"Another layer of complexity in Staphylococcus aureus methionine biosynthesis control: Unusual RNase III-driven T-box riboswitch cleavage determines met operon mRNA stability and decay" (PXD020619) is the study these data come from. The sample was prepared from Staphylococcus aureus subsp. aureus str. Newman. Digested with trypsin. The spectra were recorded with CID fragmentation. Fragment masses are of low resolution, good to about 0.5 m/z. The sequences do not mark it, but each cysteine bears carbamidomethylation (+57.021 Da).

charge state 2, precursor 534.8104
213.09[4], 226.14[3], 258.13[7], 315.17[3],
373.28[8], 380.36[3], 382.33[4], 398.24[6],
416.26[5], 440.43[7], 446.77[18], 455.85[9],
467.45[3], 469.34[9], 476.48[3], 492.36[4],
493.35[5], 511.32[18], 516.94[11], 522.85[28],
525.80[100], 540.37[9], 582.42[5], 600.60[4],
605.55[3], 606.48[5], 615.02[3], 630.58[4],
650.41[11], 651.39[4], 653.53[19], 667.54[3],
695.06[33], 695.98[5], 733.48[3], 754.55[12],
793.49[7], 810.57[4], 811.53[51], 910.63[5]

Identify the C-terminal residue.
The residue is lysine (K).

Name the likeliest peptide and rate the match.
- TGVGTIASGVAK[Label:13C(6)15N(2)] | secure

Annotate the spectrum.
| m/z | ion |
|---|---|
| 226.14 | y2 |
| 382.33 | y4 |
| 469.34 | y5 |
| 540.37 | y6 |
| 653.53 | y7 |
| 754.55 | y8 |
| 811.53 | y9 |
| 910.63 | y10 |
| 455.85 | y10++ |
| 258.13 | b3 |
| 315.17 | b4 |
| 416.26 | b5 |
| 793.49 | y9-H2O |
| 446.77 | y10-H2O++ |
| 398.24 | b5-H2O |
| 511.32 | b6-H2O |
| 582.42 | b7-H2O |
| 525.80 | prec-H2O++ |

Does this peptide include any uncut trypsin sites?
It has none.

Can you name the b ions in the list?
b3, b4 and b5.

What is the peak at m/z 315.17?
The ion b4 gives the peak at m/z 315.17; it corresponds to the first 4 residues (TGVG), charge 1+.